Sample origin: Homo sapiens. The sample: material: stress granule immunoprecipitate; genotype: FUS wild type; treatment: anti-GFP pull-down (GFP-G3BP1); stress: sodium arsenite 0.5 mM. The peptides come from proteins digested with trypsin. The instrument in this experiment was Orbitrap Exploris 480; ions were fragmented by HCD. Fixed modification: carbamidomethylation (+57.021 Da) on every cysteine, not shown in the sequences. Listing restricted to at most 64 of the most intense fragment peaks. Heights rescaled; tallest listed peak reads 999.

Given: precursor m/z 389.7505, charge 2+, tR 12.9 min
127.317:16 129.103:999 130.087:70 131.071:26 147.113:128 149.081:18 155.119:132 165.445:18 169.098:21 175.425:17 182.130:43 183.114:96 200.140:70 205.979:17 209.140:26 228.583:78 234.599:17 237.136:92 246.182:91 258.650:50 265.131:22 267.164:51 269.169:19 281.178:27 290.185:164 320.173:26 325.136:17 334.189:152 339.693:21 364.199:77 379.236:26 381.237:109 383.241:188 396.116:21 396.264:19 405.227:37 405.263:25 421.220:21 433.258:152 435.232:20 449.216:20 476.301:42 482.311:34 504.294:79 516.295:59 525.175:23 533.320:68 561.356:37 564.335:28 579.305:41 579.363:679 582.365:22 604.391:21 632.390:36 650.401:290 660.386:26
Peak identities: {"y1-H2O": 129.103, "y5": 579.363, "y6": 650.401, "y3": 383.241, "y5++": 290.185, "internal-PVHV": 433.258, "internal-PVH": 334.189, "y1": 147.113, "precursor-NH3++": 381.237, "b2-NH3": 183.114, "internal-VH": 237.136, "y2": 246.182, "y1-NH3": 130.087, "b2": 200.140, "b5": 533.320, "b5-NH3": 516.295, "b5++": 267.164, "b5-NH3++": 258.650, "b2-H2O": 182.130, "internal-APVH": 405.227, "b6": 632.390, "y4": 482.311, "b4-NH3": 379.236, "internal-VH-CO": 209.140, "a6": 604.391, "internal-AP": 169.098, "b4": 396.264}
Rank 1: KAPVHVK
Est. probability: 0.99
Precursor mass error: +0.4 ppm | Matched intensity: 80% | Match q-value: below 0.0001